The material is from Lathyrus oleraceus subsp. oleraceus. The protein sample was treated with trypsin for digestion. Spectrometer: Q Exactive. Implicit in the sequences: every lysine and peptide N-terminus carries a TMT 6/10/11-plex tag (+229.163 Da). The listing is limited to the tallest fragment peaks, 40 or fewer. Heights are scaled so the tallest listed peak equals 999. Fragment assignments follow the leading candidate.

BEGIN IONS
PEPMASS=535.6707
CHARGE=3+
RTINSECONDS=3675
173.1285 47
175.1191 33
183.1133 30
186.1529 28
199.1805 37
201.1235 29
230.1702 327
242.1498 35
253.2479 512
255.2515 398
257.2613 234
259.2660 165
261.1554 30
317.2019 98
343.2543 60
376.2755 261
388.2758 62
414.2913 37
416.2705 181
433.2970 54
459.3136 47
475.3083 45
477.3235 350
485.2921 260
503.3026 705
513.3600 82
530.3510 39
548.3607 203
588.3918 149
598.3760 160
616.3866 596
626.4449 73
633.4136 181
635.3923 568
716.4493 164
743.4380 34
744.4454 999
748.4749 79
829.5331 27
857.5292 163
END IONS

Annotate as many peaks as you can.
y1 = 376.2755, y2 = 477.3235, y3 = 548.3607, y4 = 635.3923, y5 = 748.4749, b1 = 317.2019, b2 = 416.2705, b3 = 503.3026, b4 = 616.3866, b5 = 744.4454, b6 = 857.5292, y2-H2O = 459.3136, y3-H2O = 530.3510, b3-H2O = 485.2921, b4-H2O = 598.3760, a2 = 388.2758, a3 = 475.3083, a4 = 588.3918, a5 = 716.4493, a6 = 829.5331, internal SL-CO = 173.1285, internal SL-H2O = 183.1133, internal SL = 201.1235, internal LQ = 242.1498, cleaved tag = 230.1702

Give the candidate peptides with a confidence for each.
SVSLQLISATK
P(correct): 0.99
Close rivals: nothing close